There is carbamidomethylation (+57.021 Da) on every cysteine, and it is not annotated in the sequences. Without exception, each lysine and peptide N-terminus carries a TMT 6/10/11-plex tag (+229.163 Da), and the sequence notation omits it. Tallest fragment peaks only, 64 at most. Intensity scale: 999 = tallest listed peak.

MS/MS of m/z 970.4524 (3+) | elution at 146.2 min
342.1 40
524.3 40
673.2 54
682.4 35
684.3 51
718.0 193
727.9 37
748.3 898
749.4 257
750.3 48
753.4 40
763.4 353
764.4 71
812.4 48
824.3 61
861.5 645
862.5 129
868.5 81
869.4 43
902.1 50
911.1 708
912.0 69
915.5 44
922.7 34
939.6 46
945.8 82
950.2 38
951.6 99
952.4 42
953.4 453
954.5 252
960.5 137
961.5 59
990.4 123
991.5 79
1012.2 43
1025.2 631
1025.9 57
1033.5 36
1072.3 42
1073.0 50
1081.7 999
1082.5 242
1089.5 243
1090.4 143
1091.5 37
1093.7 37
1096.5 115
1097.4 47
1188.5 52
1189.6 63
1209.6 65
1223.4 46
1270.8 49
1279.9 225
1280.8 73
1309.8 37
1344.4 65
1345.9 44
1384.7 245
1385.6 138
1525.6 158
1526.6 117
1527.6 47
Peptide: W(kyn)DFAAEPEDCAPVVVELPEGIEM(ox)G, 0.35 / something unlisted, 0.65
Measured neutral mass: 2908.335 Da
Ions assigned:
682.4	b(3)
748.3	y(7)
749.4	y(7) M+1
753.4	b(4)
763.4	b(11)(2+)
824.3	b(5)
861.5	b(13)(2+) or y(8)
911.1	b(14)(2+)
951.6	b(15)-H2O(2+)
953.4	b(6)
954.5	b(6) M+1
960.5	b(15)(2+)
990.4	y(9)
991.5	y(9) M+1
1025.2	b(16)(2+)
1081.7	b(17)(2+)
1089.5	y(10)
1090.4	y(10) M+1
1188.5	y(11)
1279.9	b(21)(2+)
1384.7	y(13)
1385.6	y(13) M+1
1525.6	b(11)
1526.6	b(11) M+1

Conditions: Sample organism: Homo sapiens. Experimental condition: fraction: 18. Digestion enzyme: trypsin. For these measurements the instrument was Orbitrap Fusion Lumos and fragmentation was done by CID. Fragment masses are of low resolution, good to about 0.5 m/z.